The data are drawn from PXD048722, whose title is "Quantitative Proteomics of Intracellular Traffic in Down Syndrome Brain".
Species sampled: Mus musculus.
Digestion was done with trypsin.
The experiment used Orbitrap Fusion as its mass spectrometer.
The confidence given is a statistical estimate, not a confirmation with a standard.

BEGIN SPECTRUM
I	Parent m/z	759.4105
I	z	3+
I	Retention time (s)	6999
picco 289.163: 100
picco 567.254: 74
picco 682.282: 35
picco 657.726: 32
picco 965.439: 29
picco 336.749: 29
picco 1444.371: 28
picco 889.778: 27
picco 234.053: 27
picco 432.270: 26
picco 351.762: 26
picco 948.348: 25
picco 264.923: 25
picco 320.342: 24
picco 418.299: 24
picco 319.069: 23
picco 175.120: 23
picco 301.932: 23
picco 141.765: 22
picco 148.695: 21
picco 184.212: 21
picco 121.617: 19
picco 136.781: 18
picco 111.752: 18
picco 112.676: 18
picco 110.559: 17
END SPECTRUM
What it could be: {"(tmtpro)-IFQK(tmtpro)GESPVDYDGGR": "highly likely, 90%"}
Mods: a TMTpro tag on the N-terminus and a TMTpro tag on K4; Calculated mass: 2275.2094 Da; Precursor mass error: +0.1 ppm; Matched intensity: 38%; Organism: Mus musculus; Observed mass: 2275.210 Da
Fragment matches: 175.120 y1 | 289.163 y3 | 567.254 y5 | 682.282 y6 | 965.439 y9 | 418.299 b1